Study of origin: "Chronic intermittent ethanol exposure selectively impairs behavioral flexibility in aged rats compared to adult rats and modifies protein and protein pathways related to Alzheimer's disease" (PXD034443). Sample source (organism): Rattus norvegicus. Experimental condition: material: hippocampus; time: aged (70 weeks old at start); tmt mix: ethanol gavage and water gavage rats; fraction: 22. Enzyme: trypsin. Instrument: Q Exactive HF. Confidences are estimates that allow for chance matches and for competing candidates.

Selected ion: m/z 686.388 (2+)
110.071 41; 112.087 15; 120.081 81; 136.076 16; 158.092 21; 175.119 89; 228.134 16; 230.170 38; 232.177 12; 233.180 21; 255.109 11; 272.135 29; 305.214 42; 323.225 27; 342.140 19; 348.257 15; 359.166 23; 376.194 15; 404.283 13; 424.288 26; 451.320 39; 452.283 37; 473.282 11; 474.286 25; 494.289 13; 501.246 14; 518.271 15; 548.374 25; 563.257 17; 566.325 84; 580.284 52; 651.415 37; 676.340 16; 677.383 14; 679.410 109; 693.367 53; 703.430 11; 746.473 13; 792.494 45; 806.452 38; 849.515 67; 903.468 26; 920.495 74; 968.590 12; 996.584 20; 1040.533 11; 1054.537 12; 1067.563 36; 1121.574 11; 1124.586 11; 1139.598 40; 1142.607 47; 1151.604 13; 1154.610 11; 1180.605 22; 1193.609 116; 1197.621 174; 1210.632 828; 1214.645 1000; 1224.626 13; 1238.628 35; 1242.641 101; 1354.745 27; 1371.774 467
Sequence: (tmtpro)-FNIIGFSNR
Confidence in the match: 99%
Other contenders: n/a
Modified residues: a TMTpro tag on the N-terminus | Bonds covered: 7 of 8 | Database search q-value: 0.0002 | Source protein: Inter-alpha-trypsin inhibitor heavy chain 5 (Itih5, M0RAR2) | Location: 375-383 | Organism: Rattus norvegicus | Measured neutral mass: 1370.761 Da
Matched peaks:
112.087 → immonium R-NH3
120.081 → immonium F
158.092 → y1-NH3+
175.119 → y1+
272.135 → y2-NH3+
305.214 → intact tag
359.166 → y3-NH3+
376.194 → y3+
424.288 → a1+
452.283 → b1+
563.257 → y5-NH3+
566.325 → b2+
580.284 → y5+
651.415 → a3+
676.340 → y6-NH3+
677.383 → parent-H2O++
679.410 → b3+
693.367 → y6+
792.494 → b4+
806.452 → y7+
849.515 → b5+
903.468 → y8-NH3+
920.495 → y8+
968.590 → a6+
996.584 → b6+
1371.774 → parent+